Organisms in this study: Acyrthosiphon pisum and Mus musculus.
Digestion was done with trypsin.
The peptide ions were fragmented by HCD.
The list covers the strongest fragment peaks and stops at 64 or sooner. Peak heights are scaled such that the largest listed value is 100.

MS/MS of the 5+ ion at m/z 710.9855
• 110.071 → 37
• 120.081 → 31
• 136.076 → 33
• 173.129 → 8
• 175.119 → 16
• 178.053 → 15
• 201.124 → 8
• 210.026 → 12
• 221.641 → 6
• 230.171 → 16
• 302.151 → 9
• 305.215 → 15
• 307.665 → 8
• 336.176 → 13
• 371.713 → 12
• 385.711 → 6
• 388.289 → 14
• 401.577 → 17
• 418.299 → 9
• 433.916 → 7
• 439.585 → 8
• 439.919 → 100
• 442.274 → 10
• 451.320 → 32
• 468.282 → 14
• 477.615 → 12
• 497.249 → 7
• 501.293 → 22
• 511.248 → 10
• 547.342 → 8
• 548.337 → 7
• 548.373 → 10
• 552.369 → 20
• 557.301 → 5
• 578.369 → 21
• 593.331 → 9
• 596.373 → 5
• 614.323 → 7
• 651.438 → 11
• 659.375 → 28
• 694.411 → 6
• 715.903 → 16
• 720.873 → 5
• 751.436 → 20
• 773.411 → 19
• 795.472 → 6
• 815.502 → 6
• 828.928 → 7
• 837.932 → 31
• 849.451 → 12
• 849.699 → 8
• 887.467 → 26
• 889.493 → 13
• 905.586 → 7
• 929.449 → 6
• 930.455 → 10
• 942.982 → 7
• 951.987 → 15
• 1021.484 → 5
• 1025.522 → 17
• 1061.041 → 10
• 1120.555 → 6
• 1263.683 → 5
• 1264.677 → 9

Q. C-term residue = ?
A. It is arginine (R).

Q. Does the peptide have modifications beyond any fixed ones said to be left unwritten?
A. Yes, this peptide carries a TMTpro tag on the N-terminus, a TMTpro tag on K6, carbamidomethylation on C15 and a TMTpro tag on K21.

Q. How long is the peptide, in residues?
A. It contains 23 residues.

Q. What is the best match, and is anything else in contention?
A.
1) (tmtpro)-HGDGVK(tmtpro)DIAFEVEDC(cam)DHIVQK(tmtpro)AR | 99%

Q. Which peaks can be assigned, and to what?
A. b7+++ = 439.919; Imm-H = 110.071; y11++ = 837.932; Imm-F = 120.081; b7++ = 659.375; y12++ = 887.467; b9+++ = 501.293; y7++ = 578.369; b9++ = 751.436; y10++ = 773.411; y14++ = 1025.522; b6+++ = 401.577; y1+ = 175.119; tag ion = 305.215; y13++ = 951.987; b4++ = 336.176; b11++ = 889.493; b8+++ = 477.615; b1+ = 442.274; b11+++ = 593.331; b3++ = 307.665; y5+ = 905.586; int(K(tmtpro)D) = 548.337; y11-H2O++ = 828.928; y13-H2O++ = 942.982; b3+ = 614.323; b1++ = 221.641; b5++ = 385.711

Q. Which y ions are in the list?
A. y1, y5, y7, y10, y11, y12, y13 and y14.

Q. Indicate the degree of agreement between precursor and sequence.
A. The calculated m/z comes out at 710.9837, for an error of +2.6 ppm.

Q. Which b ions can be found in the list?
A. b1, b3, b4, b5, b6, b7, b8, b9 and b11.